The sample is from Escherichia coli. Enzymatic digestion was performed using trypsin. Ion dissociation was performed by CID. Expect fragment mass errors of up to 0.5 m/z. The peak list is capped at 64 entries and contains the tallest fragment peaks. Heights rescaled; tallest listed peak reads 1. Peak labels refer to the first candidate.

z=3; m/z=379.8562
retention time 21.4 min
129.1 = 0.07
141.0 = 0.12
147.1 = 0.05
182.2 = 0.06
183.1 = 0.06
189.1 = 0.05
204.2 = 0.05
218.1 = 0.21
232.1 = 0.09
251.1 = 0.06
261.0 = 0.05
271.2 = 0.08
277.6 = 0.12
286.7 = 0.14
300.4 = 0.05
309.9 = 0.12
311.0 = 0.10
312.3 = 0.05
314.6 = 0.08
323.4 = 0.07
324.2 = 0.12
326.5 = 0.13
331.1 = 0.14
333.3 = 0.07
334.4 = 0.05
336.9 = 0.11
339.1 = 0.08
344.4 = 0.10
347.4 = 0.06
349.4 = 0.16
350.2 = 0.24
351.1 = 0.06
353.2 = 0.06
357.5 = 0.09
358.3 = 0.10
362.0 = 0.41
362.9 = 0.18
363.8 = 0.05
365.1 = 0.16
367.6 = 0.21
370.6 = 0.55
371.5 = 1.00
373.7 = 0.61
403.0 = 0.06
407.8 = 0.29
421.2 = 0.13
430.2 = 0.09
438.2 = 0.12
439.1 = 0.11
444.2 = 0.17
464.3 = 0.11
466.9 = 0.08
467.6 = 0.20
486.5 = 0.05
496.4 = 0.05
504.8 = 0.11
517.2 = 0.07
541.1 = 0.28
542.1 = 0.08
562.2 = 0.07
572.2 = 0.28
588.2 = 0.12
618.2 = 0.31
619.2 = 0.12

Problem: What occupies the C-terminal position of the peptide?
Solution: K = lysine.

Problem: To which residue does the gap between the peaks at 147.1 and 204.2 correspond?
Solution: Taking the difference yields 57.1, in agreement with glycine (G), residue mass 57.0.

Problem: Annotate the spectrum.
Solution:
| m/z | ion |
|---|---|
| 147.1 | y1 |
| 204.2 | y2 |
| 333.3 | y3 |
| 271.2 | y5(2+) |
| 350.2 | y7(2+) |
| 407.8 | y8(2+) |
| 464.3 | y9(2+) |
| 324.2 | b3 |
| 367.6 | b7(2+) |
| 496.4 | b10(2+) |
| 129.1 | y1-18 |
| 421.2 | b4-18 |
| 183.1 | a2 |
| 373.7 | precursor-18(3+) |

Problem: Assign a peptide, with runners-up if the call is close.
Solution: [Gln->pyro-Glu]-QVIDASHAEGK
Certainty: 99%

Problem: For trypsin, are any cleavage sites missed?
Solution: No.

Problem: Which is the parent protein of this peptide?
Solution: Phosphoenolpyruvate-protein phosphotransferase (ptsI, P08839), residues 487 to 497.

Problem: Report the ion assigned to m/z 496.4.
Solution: The m/z 496.4 peak is b10(2+), meaning the first 10 residues (QVIDASHAEG), charge 2+.